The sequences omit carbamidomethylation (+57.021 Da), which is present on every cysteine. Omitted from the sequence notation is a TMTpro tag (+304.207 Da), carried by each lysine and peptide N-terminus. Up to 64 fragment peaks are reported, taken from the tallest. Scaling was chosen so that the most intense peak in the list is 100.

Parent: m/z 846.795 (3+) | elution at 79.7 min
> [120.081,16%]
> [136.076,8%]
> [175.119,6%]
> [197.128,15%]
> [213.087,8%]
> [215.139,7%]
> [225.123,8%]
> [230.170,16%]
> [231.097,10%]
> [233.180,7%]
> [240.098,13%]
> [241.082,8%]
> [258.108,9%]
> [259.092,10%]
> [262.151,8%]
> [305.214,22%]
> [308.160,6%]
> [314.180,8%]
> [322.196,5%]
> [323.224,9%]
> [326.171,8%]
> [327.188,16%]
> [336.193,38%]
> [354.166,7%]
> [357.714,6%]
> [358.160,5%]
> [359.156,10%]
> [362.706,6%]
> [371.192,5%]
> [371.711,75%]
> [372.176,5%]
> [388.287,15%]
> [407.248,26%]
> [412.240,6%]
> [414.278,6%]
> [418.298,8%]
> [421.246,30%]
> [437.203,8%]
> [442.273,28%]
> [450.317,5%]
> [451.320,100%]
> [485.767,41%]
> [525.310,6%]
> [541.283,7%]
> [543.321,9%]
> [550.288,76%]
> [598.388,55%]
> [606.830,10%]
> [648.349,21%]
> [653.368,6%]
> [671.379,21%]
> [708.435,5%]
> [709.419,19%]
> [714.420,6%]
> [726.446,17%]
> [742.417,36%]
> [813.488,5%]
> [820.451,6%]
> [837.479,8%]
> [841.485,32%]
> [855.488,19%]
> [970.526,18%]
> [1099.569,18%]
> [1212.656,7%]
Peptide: HTQAVEELTEQLEQFK (near certain)
PTMs: only the fixed ones | Explained intensity: 85% | Backbone bonds with an ion: 12 of 15 | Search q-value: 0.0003 | Species: Rattus norvegicus | Observed mass: 2537.363 Da
Identified fragments:
120.081 → immonium F
197.128 → internal LT-H2O
213.087 → internal TE-H2O
215.139 → internal LT
231.097 → internal TE
240.098 → internal EQ-H2O
241.082 → internal EE-H2O
258.108 → internal EQ
259.092 → internal EE
305.214 → cleaved tag
327.188 → b3-H2O++
336.193 → b3++
354.166 → internal EEL-H2O
358.160 → internal VEE
359.156 → internal TEQ
362.706 → b4-H2O++
371.192 → internal EQL
371.711 → b4++
372.176 → internal EEL
412.240 → b5-H2O++
414.278 → a1
421.246 → b5++
442.273 → b1
451.320 → y1
485.767 → b6++
525.310 → b2-H2O
541.283 → b7-H2O++
543.321 → b2
550.288 → b7++
598.388 → y2
606.830 → b8++
648.349 → b9-H2O++
653.368 → b3-H2O
671.379 → b3
708.435 → y3-H2O
709.419 → y3-NH3
714.420 → a4
726.446 → y3
742.417 → b4
813.488 → a5
837.479 → y4-H2O
841.485 → b5
855.488 → y4
970.526 → b6
1099.569 → b7
1212.656 → b8

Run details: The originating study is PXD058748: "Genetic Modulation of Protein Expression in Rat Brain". organism=Rattus norvegicus. Experimental condition: material: whole brain. The proteins had been digested by trypsin. Data were collected with HCD fragmentation on Orbitrap Fusion.